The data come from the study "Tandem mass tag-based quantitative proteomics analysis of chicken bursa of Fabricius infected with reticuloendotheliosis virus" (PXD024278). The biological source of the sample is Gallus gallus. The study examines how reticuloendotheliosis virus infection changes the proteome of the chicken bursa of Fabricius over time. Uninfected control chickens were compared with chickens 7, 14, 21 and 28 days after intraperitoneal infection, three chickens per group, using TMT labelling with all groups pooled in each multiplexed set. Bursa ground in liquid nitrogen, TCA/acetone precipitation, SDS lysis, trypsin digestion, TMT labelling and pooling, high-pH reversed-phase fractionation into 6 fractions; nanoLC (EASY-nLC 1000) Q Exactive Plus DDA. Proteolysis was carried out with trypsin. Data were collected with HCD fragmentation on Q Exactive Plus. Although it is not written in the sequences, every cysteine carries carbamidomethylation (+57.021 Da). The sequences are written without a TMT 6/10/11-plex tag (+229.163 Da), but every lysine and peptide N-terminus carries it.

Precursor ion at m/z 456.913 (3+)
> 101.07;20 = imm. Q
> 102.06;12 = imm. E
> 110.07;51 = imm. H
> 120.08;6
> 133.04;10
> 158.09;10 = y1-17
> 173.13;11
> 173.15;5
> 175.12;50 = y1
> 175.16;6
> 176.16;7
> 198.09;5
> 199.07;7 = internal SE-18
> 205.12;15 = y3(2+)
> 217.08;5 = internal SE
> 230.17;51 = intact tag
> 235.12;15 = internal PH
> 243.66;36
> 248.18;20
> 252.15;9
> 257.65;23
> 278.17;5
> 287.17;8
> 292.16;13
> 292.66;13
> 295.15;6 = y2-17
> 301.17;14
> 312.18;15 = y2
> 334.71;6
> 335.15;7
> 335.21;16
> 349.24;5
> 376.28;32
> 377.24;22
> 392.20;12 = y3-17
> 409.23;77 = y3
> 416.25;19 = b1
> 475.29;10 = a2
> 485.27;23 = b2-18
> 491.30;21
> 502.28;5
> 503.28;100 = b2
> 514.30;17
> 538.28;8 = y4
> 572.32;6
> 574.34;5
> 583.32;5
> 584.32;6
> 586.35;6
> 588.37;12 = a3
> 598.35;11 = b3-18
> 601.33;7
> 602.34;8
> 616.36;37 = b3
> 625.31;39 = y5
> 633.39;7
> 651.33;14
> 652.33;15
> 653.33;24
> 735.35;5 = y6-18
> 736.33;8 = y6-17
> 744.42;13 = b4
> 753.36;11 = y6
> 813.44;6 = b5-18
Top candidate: WSLQSEPHR - 99%
Modifications: only the fixed ones | Formula: C58[13C]4H94N17[15N]O17 | Monoisotopic mass: 1367.7149 Da | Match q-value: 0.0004 | Protein: Fascin (FSCN1, D5LPR1) | Protein positions: 99-107 | Species: Gallus gallus | Precursor neutral mass: 1367.717 Da | Residues whose order the peaks leave open: none